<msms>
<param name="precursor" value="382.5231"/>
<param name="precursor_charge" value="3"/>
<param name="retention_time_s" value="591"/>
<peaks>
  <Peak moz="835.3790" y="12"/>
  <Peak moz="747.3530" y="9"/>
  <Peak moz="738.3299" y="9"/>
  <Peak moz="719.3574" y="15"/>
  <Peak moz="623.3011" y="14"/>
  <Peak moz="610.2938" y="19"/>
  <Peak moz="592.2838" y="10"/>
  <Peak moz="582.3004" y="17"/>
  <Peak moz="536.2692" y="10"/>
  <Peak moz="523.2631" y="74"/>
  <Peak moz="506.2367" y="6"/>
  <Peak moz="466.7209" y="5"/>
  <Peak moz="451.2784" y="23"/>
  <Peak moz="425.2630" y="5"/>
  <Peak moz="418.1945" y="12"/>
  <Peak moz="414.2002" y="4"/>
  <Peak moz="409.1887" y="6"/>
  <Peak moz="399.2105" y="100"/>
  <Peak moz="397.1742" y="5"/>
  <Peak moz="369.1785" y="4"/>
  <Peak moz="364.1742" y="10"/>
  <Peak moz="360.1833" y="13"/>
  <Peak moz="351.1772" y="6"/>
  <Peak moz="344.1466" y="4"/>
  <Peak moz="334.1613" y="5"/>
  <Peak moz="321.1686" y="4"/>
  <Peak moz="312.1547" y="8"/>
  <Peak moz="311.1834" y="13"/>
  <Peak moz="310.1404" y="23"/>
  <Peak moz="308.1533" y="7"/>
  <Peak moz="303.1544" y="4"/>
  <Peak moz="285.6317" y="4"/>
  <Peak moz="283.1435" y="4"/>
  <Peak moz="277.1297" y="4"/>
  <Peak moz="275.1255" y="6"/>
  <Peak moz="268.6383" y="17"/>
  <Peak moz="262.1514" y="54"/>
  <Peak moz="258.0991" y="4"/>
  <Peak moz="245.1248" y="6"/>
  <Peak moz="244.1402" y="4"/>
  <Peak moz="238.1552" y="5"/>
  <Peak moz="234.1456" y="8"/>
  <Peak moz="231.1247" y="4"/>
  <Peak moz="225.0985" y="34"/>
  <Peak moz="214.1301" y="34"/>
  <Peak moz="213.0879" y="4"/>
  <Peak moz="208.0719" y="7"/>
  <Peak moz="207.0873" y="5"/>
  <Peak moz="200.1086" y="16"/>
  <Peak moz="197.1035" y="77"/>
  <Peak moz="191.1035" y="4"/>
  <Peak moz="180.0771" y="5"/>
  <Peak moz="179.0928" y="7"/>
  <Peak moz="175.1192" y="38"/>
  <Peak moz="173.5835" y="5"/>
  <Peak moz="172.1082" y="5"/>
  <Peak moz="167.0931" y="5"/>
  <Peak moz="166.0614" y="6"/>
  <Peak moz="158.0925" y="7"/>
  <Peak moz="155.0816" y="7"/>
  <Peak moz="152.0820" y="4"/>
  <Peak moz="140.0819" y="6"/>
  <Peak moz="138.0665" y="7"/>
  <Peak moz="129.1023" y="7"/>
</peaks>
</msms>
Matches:
1. GRPPDSHHSR | 99%
Calculated monoisotopic mass: 1144.5486 Da | Precursor error: -1.0 ppm | Cleavages seen: 8 of 9 | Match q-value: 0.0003 | Organism: Mus musculus
Peak identities: y1 = 175.1192, y2 = 262.1514, y3 = 399.2105, y3 2+ = 200.1086, y4 = 536.2692, y4 2+ = 268.6383, y5 = 623.3011, y5 2+ = 312.1547, y6 = 738.3299, y7 = 835.3790, y7 2+ = 418.1945, y8 2+ = 466.7209, b2 = 214.1301, b3 = 311.1834, b5 = 523.2631, b6 = 610.2938, b7 = 747.3530, y1-NH3 = 158.0925, y2-H2O = 244.1402, y2-NH3 = 245.1248, y3-H2O 2+ = 191.1035, y7-H2O 2+ = 409.1887, b2-NH3 = 197.1035, b5-NH3 = 506.2367, b6-H2O = 592.2838, a6 = 582.3004, a7 = 719.3574, internal SH-H2O = 207.0873, internal PD = 213.0879, internal SH = 225.0985, internal HH = 275.1255, internal PPD = 310.1404, internal PPDS = 397.1742

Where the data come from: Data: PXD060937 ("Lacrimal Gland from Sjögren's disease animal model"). The sample was prepared from Mus musculus. Sample details: material: lacrimal gland; strain: NOR/LtJ (NOD-derived); health: Sjögren's disease model (dry eye); time: 38 weeks of age; extract: urea lysate, S-Trap tryptic digest. Proteolytic enzyme: trypsin. Measured on Orbitrap Fusion ETD (HCD).